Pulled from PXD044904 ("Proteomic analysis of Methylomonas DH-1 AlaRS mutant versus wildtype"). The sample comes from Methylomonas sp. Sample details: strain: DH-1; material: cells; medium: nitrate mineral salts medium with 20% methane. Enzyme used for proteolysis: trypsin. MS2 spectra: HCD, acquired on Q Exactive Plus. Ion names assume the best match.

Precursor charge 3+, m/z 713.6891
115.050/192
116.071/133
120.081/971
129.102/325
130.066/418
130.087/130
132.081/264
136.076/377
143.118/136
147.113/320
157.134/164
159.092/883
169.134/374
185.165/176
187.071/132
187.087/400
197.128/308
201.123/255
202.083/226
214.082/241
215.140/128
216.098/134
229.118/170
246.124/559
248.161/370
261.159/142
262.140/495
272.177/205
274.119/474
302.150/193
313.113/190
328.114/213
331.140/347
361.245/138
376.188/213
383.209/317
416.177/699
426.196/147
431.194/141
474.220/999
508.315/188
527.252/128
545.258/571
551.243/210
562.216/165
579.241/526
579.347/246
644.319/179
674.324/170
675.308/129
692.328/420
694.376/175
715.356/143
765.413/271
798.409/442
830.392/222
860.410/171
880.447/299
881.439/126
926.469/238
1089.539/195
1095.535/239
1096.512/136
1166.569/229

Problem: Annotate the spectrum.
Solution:
y(1): 147.113
y(2): 248.161
y(3): 361.245
y(4): 508.315
y(5): 579.347
y(6): 694.376
y(7): 765.413
y(7)²⁺: 383.209
y(8): 880.447
y(10): 1095.535
y(11): 1166.569
b(2): 274.119
b(3): 331.140
b(6): 674.324
b(7): 860.410
y(1)-H2O: 129.102
y(1)-NH3: 130.087
y(2)-NH3²⁺: 116.071
a(2): 246.124
GFP internal: 302.150
Imm-F: 120.081
Imm-W: 159.092

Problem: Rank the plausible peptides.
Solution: SWGFPVWLASQDADAFLTK
Estimated probability: 0.99